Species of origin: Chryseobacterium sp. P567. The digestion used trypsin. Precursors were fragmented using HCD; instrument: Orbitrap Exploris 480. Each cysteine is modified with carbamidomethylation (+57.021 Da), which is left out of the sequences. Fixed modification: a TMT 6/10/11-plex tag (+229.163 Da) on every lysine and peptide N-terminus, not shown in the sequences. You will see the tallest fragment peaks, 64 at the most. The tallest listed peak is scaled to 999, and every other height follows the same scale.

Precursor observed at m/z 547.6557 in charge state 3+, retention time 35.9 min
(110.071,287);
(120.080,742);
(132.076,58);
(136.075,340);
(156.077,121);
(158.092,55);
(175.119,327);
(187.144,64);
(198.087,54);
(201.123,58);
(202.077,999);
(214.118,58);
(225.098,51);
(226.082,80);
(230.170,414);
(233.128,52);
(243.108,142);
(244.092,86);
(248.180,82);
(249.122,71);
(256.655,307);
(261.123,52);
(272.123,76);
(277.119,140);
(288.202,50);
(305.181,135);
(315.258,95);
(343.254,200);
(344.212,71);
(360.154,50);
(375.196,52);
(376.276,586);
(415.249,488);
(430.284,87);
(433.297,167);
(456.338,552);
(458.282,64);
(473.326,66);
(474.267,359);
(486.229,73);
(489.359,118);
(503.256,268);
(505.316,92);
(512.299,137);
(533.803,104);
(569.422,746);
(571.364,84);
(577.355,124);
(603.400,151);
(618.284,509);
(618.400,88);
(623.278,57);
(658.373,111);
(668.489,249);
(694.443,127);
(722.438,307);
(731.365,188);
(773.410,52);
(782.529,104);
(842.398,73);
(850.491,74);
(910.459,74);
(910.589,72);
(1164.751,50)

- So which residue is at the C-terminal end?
  R, arginine.

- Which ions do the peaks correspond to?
  175.12 [y1] | 375.20 [y3] | 503.26 [y4] | 618.28 [y5] | 731.37 [y6] | 343.25 [b1] | 456.34 [b2] | 569.42 [b3] | 668.49 [b4] | 782.53 [b5] | 910.59 [b6] | 158.09 [y1-17] | 486.23 [y4-17] | 842.40 [y7-17] | 315.26 [a1] | 230.17 [intact tag]

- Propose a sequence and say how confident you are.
  ILIVNQIDQAER
Reliability: almost certain

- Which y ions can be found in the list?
  y1, y3, y4, y5 and y6.

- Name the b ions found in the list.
  b1, b2, b3, b4, b5 and b6.